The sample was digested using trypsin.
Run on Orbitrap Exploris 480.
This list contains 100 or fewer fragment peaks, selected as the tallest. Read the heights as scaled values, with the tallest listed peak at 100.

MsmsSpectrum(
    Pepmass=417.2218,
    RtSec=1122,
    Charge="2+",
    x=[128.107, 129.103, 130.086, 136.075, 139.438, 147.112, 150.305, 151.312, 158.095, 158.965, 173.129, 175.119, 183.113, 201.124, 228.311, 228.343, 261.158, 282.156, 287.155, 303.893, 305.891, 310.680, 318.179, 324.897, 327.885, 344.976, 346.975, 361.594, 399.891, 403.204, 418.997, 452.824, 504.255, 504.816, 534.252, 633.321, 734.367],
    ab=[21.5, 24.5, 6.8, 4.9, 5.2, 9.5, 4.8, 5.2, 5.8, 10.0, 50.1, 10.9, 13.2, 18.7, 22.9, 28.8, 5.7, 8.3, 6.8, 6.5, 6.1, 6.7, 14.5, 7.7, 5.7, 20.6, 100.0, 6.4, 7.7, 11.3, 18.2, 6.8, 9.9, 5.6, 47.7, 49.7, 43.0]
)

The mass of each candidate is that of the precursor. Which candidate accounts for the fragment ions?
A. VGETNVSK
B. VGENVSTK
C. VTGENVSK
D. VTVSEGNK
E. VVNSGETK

Candidate D, VTVSEGNK.

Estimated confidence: 99%
Peak assignments: 147.112 [y1] | 261.158 [y2] | 318.179 [y3] | 534.252 [y5] | 633.321 [y6] | 734.367 [y7] | 201.124 [b2] | 129.103 [y1-H2O] | 130.086 [y1-NH3] | 183.113 [b2-H2O] | 173.129 [a2]